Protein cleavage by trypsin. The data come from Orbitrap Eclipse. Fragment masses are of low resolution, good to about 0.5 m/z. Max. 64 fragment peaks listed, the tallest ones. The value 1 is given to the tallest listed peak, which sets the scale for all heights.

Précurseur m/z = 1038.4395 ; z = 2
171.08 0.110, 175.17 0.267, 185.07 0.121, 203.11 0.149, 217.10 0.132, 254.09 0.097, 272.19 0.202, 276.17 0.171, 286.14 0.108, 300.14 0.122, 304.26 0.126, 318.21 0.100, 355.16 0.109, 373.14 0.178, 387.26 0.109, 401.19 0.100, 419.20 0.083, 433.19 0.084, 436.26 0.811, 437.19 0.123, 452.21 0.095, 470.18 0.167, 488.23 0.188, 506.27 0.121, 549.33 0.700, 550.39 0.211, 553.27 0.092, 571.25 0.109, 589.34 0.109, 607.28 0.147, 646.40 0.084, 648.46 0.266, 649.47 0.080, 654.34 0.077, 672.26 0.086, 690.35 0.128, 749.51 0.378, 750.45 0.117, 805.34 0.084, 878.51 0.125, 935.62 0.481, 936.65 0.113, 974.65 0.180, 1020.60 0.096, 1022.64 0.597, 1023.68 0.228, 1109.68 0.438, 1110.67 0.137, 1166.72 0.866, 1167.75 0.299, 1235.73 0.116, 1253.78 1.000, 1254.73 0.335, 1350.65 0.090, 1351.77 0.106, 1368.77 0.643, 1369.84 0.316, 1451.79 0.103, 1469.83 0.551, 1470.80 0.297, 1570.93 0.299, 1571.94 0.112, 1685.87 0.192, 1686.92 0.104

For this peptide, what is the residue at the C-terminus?
Arginine [R].

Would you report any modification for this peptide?
Yes, the following: carbamidomethylation on C18.

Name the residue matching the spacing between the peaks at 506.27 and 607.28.
Gap 101.01: threonine (T), residue mass 101.05.

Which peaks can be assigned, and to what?
276.17  y2 +TR
436.26  y3 +C[Carbamidomethyl]
549.33  y4 +I
648.46  y5 +V
749.51  y6 +T
878.51  y7 +E
935.62  y8 +G
1022.64  y9 +S
1109.68  y10 +S
1166.72  y11 +G
1253.78  y12 +S
1368.77  y13 +D
1469.83  y14 +T
1570.93  y15 +T
1685.87  y16 +D
203.11  b2 +DS
506.27  b5 +STD
607.28  b6 +T
1235.73  y12-H2O
1351.77  y13-NH3
1451.79  y14-H2O
272.19  b3-H2O
488.23  b5-H2O
589.34  b6-H2O
690.35  b7-H2O
805.34  b8-H2O
175.17  a2 or y1
437.19  y3 M+1
550.39  y4 M+1
649.47  y5 M+1
750.45  y6 M+1
936.65  y8 M+1
1023.68  y9 M+1
1110.67  y10 M+1
1167.75  y11 M+1
1254.73  y12 M+1
1369.84  y13 M+1
1470.80  y14 M+1
1571.94  y15 M+1
1686.92  y16 M+1

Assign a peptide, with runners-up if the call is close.
DSSTDTTDSGSSGETVIC[Carbamidomethyl]TR
Probability: 0.99

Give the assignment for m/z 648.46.
The peak at m/z 648.46 comes from y5, that is, the last 5 residues (VICTR), charge 1+.